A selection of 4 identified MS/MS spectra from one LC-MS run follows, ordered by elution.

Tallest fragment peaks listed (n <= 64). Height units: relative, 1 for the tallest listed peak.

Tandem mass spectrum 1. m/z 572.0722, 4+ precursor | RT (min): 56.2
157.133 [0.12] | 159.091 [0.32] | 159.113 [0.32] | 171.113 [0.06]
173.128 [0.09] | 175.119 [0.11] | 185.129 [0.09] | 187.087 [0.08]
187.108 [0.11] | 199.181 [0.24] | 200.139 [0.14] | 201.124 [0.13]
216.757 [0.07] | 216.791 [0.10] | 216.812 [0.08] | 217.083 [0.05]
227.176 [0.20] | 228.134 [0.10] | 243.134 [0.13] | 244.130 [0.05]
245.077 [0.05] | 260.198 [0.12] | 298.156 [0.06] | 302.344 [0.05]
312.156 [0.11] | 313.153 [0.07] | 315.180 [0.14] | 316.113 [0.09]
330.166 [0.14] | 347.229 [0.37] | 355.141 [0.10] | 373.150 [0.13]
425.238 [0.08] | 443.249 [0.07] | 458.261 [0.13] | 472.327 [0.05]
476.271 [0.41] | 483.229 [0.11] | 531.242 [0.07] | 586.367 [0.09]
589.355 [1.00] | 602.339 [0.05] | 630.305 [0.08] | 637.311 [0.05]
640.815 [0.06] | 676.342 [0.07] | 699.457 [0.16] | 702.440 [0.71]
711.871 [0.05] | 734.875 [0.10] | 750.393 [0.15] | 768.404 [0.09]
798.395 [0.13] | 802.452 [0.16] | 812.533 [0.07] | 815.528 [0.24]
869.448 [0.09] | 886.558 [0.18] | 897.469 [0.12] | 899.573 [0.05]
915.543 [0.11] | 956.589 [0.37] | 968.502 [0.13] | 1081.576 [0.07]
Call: EGWKPGISKDEAVALLLESLK selected as M+2
Estimated probability: 0.90
Competing matches: none
Share of listed intensity explained: 63%; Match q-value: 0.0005
Annotated peaks:
157.133 [0.12] (int(AL-CO)) | 159.091 [0.32] (imm W) | 159.113 [0.32] (unassigned) | 171.113 [0.06] (int(GI))
173.128 [0.09] (int(IS-CO)) | 175.119 [0.11] (unassigned) | 185.129 [0.09] (int(AL)) | 187.087 [0.08] (unassigned)
187.108 [0.11] (unassigned) | 199.181 [0.24] (int(LL-CO)) | 200.139 [0.14] (unassigned) | 201.124 [0.13] (int(IS))
216.757 [0.07] (unassigned) | 216.791 [0.10] (unassigned) | 216.812 [0.08] (unassigned) | 217.083 [0.05] (int(ES))
227.176 [0.20] (int(LL)) | 228.134 [0.10] (unassigned) | 243.134 [0.13] (int(LE)) | 244.130 [0.05] (int(KD))
245.077 [0.05] (int(DE)) | 260.198 [0.12] (y2) | 298.156 [0.06] (unassigned) | 302.344 [0.05] (unassigned)
312.156 [0.11] (int(LES-H2O)) | 313.153 [0.07] (unassigned) | 315.180 [0.14] (int(WK)) | 316.113 [0.09] (int(DEA))
330.166 [0.14] (int(LES)) | 347.229 [0.37] (y3) | 355.141 [0.10] (b3-H2O) | 373.150 [0.13] (b3)
425.238 [0.08] (unassigned) | 443.249 [0.07] (int(LLES)) | 458.261 [0.13] (y4-H2O) | 472.327 [0.05] (unassigned)
476.271 [0.41] (y4) | 483.229 [0.11] (unassigned) | 531.242 [0.07] (unassigned) | 586.367 [0.09] (unassigned)
589.355 [1.00] (y5) | 602.339 [0.05] (unassigned) | 630.305 [0.08] (unassigned) | 637.311 [0.05] (b6-H2O)
640.815 [0.06] (b12-H2O²⁺) | 676.342 [0.07] (unassigned) | 699.457 [0.16] (unassigned) | 702.440 [0.71] (y6)
711.871 [0.05] (unassigned) | 734.875 [0.10] (b14²⁺) | 750.393 [0.15] (b7-H2O) | 768.404 [0.09] (b7)
798.395 [0.13] (unassigned) | 802.452 [0.16] (unassigned) | 812.533 [0.07] (unassigned) | 815.528 [0.24] (y7)
869.448 [0.09] (unassigned) | 886.558 [0.18] (y8) | 897.469 [0.12] (unassigned) | 899.573 [0.05] (unassigned)
915.543 [0.11] (unassigned) | 956.589 [0.37] (unassigned) | 968.502 [0.13] (unassigned) | 1081.576 [0.07] (unassigned)

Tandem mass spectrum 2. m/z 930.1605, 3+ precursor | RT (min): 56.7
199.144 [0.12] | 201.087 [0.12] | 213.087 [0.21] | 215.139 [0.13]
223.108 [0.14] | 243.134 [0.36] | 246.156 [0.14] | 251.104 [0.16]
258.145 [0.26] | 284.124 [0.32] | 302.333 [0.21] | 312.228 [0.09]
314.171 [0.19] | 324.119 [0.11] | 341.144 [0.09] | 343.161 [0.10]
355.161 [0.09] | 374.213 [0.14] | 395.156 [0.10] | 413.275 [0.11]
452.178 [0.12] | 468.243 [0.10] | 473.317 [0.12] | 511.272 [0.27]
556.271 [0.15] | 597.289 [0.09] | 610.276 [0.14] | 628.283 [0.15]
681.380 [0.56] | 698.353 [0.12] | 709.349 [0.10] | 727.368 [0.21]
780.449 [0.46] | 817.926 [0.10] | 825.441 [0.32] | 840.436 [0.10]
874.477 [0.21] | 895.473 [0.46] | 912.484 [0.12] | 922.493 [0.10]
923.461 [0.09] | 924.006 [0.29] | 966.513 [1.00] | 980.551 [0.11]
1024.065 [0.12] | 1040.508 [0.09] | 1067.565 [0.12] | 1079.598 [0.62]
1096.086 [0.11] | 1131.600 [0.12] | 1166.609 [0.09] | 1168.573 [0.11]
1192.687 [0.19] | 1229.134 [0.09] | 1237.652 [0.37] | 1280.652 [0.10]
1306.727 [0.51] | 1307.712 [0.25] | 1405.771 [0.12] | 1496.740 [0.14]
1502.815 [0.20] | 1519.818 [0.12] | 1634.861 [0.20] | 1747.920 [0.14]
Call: LAEPDAGSSIVIDNVNLLADVGLHQAR selected as M+1
Estimated probability: 0.98
Competing matches: none
Share of listed intensity explained: 68%; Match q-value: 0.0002; Source protein: ABC-type metal ion transporter (QR46_2984, A0A132NSP5); Organism: Giardia duodenalis
Annotated peaks:
199.144 [0.12] (unassigned) | 201.087 [0.12] (int(AE)) | 213.087 [0.21] (int(PD)) | 215.139 [0.13] (unassigned)
223.108 [0.14] (unassigned) | 243.134 [0.36] (unassigned) | 246.156 [0.14] (y2) | 251.104 [0.16] (unassigned)
258.145 [0.26] (unassigned) | 284.124 [0.32] (int(PDA)) | 302.333 [0.21] (unassigned) | 312.228 [0.09] (unassigned)
314.171 [0.19] (b3) | 324.119 [0.11] (unassigned) | 341.144 [0.09] (int(PDAG)) | 343.161 [0.10] (int(IDN))
355.161 [0.09] (unassigned) | 374.213 [0.14] (y3) | 395.156 [0.10] (unassigned) | 413.275 [0.11] (int(SIVI))
452.178 [0.12] (unassigned) | 468.243 [0.10] (unassigned) | 473.317 [0.12] (unassigned) | 511.272 [0.27] (y4)
556.271 [0.15] (unassigned) | 597.289 [0.09] (b6) | 610.276 [0.14] (unassigned) | 628.283 [0.15] (unassigned)
681.380 [0.56] (y6) | 698.353 [0.12] (unassigned) | 709.349 [0.10] (unassigned) | 727.368 [0.21] (unassigned)
780.449 [0.46] (y7) | 817.926 [0.10] (y15²⁺) | 825.441 [0.32] (y24³⁺) | 840.436 [0.10] (unassigned)
874.477 [0.21] (y16²⁺) | 895.473 [0.46] (y8) | 912.484 [0.12] (unassigned) | 922.493 [0.10] (unassigned)
923.461 [0.09] (b10-H2O) | 924.006 [0.29] (y17²⁺) | 966.513 [1.00] (y9) | 980.551 [0.11] (y18²⁺)
1024.065 [0.12] (y19²⁺) | 1040.508 [0.09] (b11) | 1067.565 [0.12] (y20²⁺) | 1079.598 [0.62] (y10)
1096.086 [0.11] (y21²⁺) | 1131.600 [0.12] (y22²⁺) | 1166.609 [0.09] (unassigned) | 1168.573 [0.11] (unassigned)
1192.687 [0.19] (y11) | 1229.134 [0.09] (y24-NH3²⁺) | 1237.652 [0.37] (y24²⁺) | 1280.652 [0.10] (unassigned)
1306.727 [0.51] (y12) | 1307.712 [0.25] (unassigned) | 1405.771 [0.12] (y13) | 1496.740 [0.14] (unassigned)
1502.815 [0.20] (y14-NH3) | 1519.818 [0.12] (y14) | 1634.861 [0.20] (y15) | 1747.920 [0.14] (y16)

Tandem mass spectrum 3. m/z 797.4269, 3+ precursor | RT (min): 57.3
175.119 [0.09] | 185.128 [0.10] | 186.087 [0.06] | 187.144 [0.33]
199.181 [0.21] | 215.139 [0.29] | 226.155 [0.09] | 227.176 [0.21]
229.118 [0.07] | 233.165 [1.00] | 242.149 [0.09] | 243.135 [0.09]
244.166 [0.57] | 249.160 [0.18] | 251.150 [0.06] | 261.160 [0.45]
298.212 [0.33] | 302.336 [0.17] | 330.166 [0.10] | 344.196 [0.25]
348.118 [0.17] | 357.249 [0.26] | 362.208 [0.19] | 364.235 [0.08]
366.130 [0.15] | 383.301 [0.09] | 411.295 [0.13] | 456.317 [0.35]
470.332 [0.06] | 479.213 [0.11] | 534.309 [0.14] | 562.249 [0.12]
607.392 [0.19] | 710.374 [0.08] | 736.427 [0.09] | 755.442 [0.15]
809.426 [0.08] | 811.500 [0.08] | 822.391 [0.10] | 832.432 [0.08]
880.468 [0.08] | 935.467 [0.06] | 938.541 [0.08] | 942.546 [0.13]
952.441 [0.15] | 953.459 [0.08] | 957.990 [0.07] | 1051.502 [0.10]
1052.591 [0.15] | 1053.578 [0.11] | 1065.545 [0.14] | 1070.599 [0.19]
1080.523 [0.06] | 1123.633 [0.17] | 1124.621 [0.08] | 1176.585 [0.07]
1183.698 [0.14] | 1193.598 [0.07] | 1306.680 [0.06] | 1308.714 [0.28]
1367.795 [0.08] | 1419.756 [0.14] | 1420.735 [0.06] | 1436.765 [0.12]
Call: FLTIDSYIQGQANSMIHILPK selected as M+1
Estimated probability: 0.99
Competing matches: none
Share of listed intensity explained: 59%; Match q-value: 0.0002
Annotated peaks:
175.119 [0.09] (unassigned) | 185.128 [0.10] (unassigned) | 186.087 [0.06] (int(QG)) | 187.144 [0.33] (int(LT-CO))
199.181 [0.21] (int(IL-CO)) | 215.139 [0.29] (int(LT)) | 226.155 [0.09] (y2-H2O) | 227.176 [0.21] (int(IL))
229.118 [0.07] (int(ID)) | 233.165 [1.00] (a2) | 242.149 [0.09] (int(IQ)) | 243.135 [0.09] (unassigned)
244.166 [0.57] (y2) | 249.160 [0.18] (unassigned) | 251.150 [0.06] (int(IH)) | 261.160 [0.45] (b2)
298.212 [0.33] (unassigned) | 302.336 [0.17] (unassigned) | 330.166 [0.10] (int(TID)) | 344.196 [0.25] (b3-H2O)
348.118 [0.17] (int(DSY-H2O)) | 357.249 [0.26] (y3) | 362.208 [0.19] (b3) | 364.235 [0.08] (int(IHI))
366.130 [0.15] (int(DSY)) | 383.301 [0.09] (unassigned) | 411.295 [0.13] (unassigned) | 456.317 [0.35] (unassigned)
470.332 [0.06] (y4) | 479.213 [0.11] (int(IDSY)) | 534.309 [0.14] (unassigned) | 562.249 [0.12] (unassigned)
607.392 [0.19] (y5) | 710.374 [0.08] (y13-NH3²⁺) | 736.427 [0.09] (unassigned) | 755.442 [0.15] (unassigned)
809.426 [0.08] (unassigned) | 811.500 [0.08] (unassigned) | 822.391 [0.10] (unassigned) | 832.432 [0.08] (unassigned)
880.468 [0.08] (unassigned) | 935.467 [0.06] (unassigned) | 938.541 [0.08] (y8) | 942.546 [0.13] (unassigned)
952.441 [0.15] (unassigned) | 953.459 [0.08] (unassigned) | 957.990 [0.07] (y17²⁺) | 1051.502 [0.10] (unassigned)
1052.591 [0.15] (y9) | 1053.578 [0.11] (unassigned) | 1065.545 [0.14] (unassigned) | 1070.599 [0.19] (unassigned)
1080.523 [0.06] (unassigned) | 1123.633 [0.17] (y10) | 1124.621 [0.08] (unassigned) | 1176.585 [0.07] (unassigned)
1183.698 [0.14] (unassigned) | 1193.598 [0.07] (unassigned) | 1306.680 [0.06] (unassigned) | 1308.714 [0.28] (y12)
1367.795 [0.08] (unassigned) | 1419.756 [0.14] (unassigned) | 1420.735 [0.06] (unassigned) | 1436.765 [0.12] (y13)

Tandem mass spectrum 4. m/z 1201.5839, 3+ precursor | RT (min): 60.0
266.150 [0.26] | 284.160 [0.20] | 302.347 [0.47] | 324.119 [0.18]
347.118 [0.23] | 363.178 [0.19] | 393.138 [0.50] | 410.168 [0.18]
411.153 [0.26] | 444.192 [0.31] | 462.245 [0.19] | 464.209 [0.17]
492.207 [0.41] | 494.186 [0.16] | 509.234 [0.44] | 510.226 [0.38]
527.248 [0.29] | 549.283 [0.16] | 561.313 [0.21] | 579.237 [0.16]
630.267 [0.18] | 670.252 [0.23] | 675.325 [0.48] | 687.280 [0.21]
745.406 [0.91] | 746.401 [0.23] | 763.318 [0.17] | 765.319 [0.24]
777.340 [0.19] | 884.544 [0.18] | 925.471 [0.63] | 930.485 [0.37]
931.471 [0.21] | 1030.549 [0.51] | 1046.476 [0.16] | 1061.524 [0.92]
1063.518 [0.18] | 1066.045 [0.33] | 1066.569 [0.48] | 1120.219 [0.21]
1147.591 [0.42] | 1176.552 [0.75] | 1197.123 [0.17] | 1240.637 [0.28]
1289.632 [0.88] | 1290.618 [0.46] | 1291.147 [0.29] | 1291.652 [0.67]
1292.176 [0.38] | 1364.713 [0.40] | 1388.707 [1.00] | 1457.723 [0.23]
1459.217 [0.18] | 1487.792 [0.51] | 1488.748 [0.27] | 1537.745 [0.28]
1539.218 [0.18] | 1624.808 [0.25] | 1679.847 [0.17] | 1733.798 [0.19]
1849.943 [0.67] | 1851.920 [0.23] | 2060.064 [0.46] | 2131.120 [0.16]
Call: QDPSVC[Carbamidomethyl]WFTSVYAPLPQHVVIDMGQPVC[Carbamidomethyl]LTR selected as M+2
Estimated probability: 0.99
Competing matches: none
Share of listed intensity explained: 72%; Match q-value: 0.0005; Source protein: F5/8 type C domain containing protein (QR46_3391, A0A132NRL0); Organism: Giardia duodenalis
Annotated peaks:
266.150 [0.26] (int(PSV-H2O)) | 284.160 [0.20] (int(PSV)) | 302.347 [0.47] (unassigned) | 324.119 [0.18] (b3-NH3)
347.118 [0.23] (int(C[Carbamidomethyl]W)) | 363.178 [0.19] (int(PQH)) | 393.138 [0.50] (unassigned) | 410.168 [0.18] (b4-H2O)
411.153 [0.26] (b4-NH3) | 444.192 [0.31] (int(PSVC[Carbamidomethyl])) | 462.245 [0.19] (int(PQHV)) | 464.209 [0.17] (unassigned)
492.207 [0.41] (unassigned) | 494.186 [0.16] (int(C[Carbamidomethyl]WF)) | 509.234 [0.44] (b5-H2O) | 510.226 [0.38] (b5-NH3)
527.248 [0.29] (b5) | 549.283 [0.16] (y4) | 561.313 [0.21] (int(PQHVV)) | 579.237 [0.16] (unassigned)
630.267 [0.18] (int(PSVC[Carbamidomethyl]W)) | 670.252 [0.23] (b6-NH3) | 675.325 [0.48] (unassigned) | 687.280 [0.21] (b6)
745.406 [0.91] (y6) | 746.401 [0.23] (unassigned) | 763.318 [0.17] (unassigned) | 765.319 [0.24] (unassigned)
777.340 [0.19] (int(PSVC[Carbamidomethyl]WF)) | 884.544 [0.18] (unassigned) | 925.471 [0.63] (y16²⁺) | 930.485 [0.37] (y8)
931.471 [0.21] (unassigned) | 1030.549 [0.51] (y18²⁺) | 1046.476 [0.16] (unassigned) | 1061.524 [0.92] (y9)
1063.518 [0.18] (unassigned) | 1066.045 [0.33] (y19²⁺) | 1066.569 [0.48] (unassigned) | 1120.219 [0.21] (unassigned)
1147.591 [0.42] (y20²⁺) | 1176.552 [0.75] (y10) | 1197.123 [0.17] (y21²⁺) | 1240.637 [0.28] (y22²⁺)
1289.632 [0.88] (y11) | 1290.618 [0.46] (unassigned) | 1291.147 [0.29] (y23²⁺) | 1291.652 [0.67] (y23²⁺ 13C)
1292.176 [0.38] (unassigned) | 1364.713 [0.40] (y24²⁺) | 1388.707 [1.00] (y12) | 1457.723 [0.23] (y25²⁺)
1459.217 [0.18] (unassigned) | 1487.792 [0.51] (y13) | 1488.748 [0.27] (unassigned) | 1537.745 [0.28] (y26²⁺)
1539.218 [0.18] (unassigned) | 1624.808 [0.25] (y14) | 1679.847 [0.17] (unassigned) | 1733.798 [0.19] (b15-H2O)
1849.943 [0.67] (y16) | 1851.920 [0.23] (unassigned) | 2060.064 [0.46] (y18) | 2131.120 [0.16] (y19)

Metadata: Sample organism: Giardia duodenalis assemblage B. Digest: trypsin. Acquisition details: instrument Q Exactive HF, fragmentation HCD.